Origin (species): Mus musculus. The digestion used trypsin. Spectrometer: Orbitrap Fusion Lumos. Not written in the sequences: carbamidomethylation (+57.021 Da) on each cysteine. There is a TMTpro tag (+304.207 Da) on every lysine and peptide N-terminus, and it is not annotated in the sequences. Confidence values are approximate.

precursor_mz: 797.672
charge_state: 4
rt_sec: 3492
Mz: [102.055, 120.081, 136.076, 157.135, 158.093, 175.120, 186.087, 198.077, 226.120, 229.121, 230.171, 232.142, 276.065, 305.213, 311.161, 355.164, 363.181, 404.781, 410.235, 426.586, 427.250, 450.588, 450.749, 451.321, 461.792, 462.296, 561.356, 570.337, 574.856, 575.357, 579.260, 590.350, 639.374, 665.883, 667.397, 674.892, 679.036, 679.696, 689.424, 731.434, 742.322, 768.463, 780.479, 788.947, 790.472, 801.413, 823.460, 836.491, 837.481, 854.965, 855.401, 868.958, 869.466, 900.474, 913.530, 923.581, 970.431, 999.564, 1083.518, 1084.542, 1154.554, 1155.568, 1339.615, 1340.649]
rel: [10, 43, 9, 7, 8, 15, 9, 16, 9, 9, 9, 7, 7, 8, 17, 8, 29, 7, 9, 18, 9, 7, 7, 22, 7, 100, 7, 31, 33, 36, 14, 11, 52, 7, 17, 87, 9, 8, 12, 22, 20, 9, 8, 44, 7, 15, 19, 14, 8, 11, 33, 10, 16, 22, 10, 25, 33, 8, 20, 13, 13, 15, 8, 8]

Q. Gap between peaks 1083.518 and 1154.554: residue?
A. Spacing 71.036 -> alanine (A), residue mass 71.037.

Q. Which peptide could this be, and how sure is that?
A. KADPQEAINCLNAAIDIYTDMGR
Estimated confidence: 99%

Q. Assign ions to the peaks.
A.
- 175.12: y1
- 232.14: y2
- 363.18: y3
- 579.26: y5
- 742.32: y6
- 855.40: y7
- 970.43: y8
- 1083.52: y9
- 1154.55: y10
- 1339.62: y12
- 404.78: b2++
- 923.58: b3
- 462.30: b3++
- 574.86: b5++
- 639.37: b6++
- 674.89: b7++
- 731.43: b8++
- 158.09: y1-NH3
- 665.88: b7-H2O++
- 186.09: internal NA
- 226.12: internal PQ
- 229.12: internal ID
- 355.16: internal PQE
- 102.06: imm. E
- 136.08: imm. Y
- 305.21: cleaved tag
- 575.36: b5++ iso1

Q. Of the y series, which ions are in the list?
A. y1, y2, y3, y5, y6, y7, y8, y9, y10 and y12.

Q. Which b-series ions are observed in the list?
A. b2, b3, b5, b6, b7 and b8.